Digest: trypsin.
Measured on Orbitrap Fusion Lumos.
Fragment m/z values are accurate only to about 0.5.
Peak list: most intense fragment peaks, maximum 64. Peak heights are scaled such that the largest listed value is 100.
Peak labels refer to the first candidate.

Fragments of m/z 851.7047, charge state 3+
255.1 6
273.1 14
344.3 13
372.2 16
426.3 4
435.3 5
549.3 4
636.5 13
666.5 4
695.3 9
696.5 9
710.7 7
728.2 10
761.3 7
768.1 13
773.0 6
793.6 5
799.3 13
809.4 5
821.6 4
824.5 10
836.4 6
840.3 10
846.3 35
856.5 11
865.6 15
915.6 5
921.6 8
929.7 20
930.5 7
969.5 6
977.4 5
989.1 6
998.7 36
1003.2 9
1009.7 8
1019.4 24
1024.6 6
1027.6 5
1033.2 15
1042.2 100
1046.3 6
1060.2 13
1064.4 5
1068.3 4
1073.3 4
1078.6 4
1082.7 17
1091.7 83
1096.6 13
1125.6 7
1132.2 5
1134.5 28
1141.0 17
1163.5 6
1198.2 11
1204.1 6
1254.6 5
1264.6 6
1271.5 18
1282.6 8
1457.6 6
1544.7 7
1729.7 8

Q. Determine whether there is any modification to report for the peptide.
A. Yes: carbamidomethylation on C16 and carbamidomethylation on C19.

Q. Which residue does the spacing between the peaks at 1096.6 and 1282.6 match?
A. Observed 186.0, residue mass 186.1, matched to tryptophan (W).

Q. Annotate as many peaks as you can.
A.
435.3 y3
549.3 y4
856.5 y6
1019.4 y7
1134.5 y8
1271.5 y9
636.5 y9^2+
1457.6 y10
1544.7 y11
773.0 y11^2+
1729.7 y13
865.6 y13^2+
998.7 y15^2+
1042.2 y16^2+
1091.7 y17^2+
728.2 y17^3+
1141.0 y18^2+
1198.2 y19^2+
799.3 y19^3+
273.1 b3
372.2 b4
824.5 b8
1096.6 b11
1282.6 b12
768.1 b14^2+
1003.2 b17^2+
1060.2 b18^2+
1204.1 b20^2+
1254.6 y9-NH3
1033.2 y16-H2O^2+
1082.7 y17-H2O^2+
1132.2 y18-H2O^2+
255.1 b3-H2O
1078.6 b11-H2O
1264.6 b12-H2O
840.3 b15-H2O^2+
344.3 a4
695.3 y16^3+ or b7
929.7 b16^2+ or y14^2+

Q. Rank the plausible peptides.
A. GTNVVSHEGQSWHDYC[+57.0215]FNC[+57.0215]KK
Est. probability: 99%

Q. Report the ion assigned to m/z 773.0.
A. Identity of m/z 773.0: y11^2+ - the last 11 residues (SWHDYCFNCKK), charge 2+.

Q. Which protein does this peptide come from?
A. Four and a half LIM domains protein 1 (FHL1, A0A6J0V5X6), residues 251 to 271.